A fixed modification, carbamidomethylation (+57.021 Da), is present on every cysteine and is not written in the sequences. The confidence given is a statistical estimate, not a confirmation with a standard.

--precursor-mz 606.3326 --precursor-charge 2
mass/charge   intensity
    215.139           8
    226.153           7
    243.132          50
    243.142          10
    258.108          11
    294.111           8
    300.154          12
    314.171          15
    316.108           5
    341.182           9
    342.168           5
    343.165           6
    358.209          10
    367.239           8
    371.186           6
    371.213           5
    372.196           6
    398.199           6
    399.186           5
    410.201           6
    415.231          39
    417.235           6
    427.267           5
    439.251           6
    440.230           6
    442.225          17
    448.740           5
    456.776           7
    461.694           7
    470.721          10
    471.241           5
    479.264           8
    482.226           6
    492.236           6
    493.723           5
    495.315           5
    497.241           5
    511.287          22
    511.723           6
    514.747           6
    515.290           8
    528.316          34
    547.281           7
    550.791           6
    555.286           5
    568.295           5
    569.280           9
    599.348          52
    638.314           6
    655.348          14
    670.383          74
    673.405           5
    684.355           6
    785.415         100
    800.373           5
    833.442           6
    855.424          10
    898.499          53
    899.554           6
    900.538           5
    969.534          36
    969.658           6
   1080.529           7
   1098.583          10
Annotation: 358.21: y3 +NPK, 415.23: y4 +G, 528.32: y5 +L, 599.35: y6 +A, 670.38: y7 +A, 785.42: y8 +D, 898.50: y9 +L, 969.53: y10 +A, 1098.58: y11 +E, 243.13: b2 +LE, 314.17: b3 +A, 684.36: b7, 226.15: y2-H2O, 341.18: y3-NH3, 398.20: y4-NH3, 511.29: y5-NH3, 215.14: a2, 258.11: internal DAA, 300.15: internal ALD
Proposed sequence: LEALDAALGNPK
Confidence: high
Close rivals: none
Molecular formula: C53H90N14O18; Precursor error: -4.2 ppm; Bond coverage: 9 of 11; Protein: Phosphoglycerate kinase (pgk, B8H4J9); Residues: 175-186; Species: Caulobacter vibrioides; Neutral mass: 1210.651 Da; Termini: one end was not made by the enzyme; Order taken from the database: N10-K12

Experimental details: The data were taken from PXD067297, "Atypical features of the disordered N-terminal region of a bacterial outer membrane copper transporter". The sample analysed here came from Caulobacter vibrioides NA1000. Experimental condition: strain: NA1000; medium: PYE. Enzyme: trypsin. Spectra from timsTOF Pro.